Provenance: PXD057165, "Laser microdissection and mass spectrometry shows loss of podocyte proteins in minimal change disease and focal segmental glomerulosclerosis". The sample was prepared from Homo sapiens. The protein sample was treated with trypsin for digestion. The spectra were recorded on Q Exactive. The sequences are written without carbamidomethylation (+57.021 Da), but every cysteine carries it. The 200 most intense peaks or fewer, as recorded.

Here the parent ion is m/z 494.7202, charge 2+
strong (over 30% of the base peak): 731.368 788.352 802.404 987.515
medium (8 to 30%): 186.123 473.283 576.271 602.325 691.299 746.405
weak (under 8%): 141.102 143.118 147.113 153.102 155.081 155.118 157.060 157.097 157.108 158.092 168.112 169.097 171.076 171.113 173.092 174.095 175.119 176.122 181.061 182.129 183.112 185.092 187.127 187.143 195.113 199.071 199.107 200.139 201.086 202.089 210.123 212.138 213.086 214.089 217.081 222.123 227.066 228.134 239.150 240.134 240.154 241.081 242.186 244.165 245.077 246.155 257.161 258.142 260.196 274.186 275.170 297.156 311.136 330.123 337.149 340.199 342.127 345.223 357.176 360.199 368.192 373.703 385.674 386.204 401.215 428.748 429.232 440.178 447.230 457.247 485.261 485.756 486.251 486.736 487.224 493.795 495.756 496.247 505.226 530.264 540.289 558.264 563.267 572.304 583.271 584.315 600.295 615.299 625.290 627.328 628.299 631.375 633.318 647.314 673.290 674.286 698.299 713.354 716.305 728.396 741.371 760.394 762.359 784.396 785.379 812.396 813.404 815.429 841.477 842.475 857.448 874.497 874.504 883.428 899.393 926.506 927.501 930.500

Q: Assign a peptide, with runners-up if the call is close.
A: AEPDESNAR
Confidence in the match: 99%

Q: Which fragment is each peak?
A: y1-H2O = 157.108 | y1-NH3 = 158.092 | a2 = 173.092 | a2 M+1 = 174.095 | y1 = 175.119 | y1 M+1 = 176.122 | b2 = 201.086 | b2 M+1 = 202.089 | y2 = 246.155 | y6-H2O(2+) = 337.149 | EPD internal = 342.127 | y3 = 360.199 | y7-H2O(2+) = 385.674 | y4 = 447.230 | y5-H2O = 558.264 | y5 = 576.271 | y6-H2O = 673.290 | y6 = 691.299 | y7 = 788.352

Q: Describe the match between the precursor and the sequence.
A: The m/z calculates to 494.7202, so the error is +0.1 ppm.

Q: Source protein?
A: Ubiquitin-conjugating enzyme E2 N (UBE2N, P61088), residues 25 to 33; it is shared, with other genes numbering 1.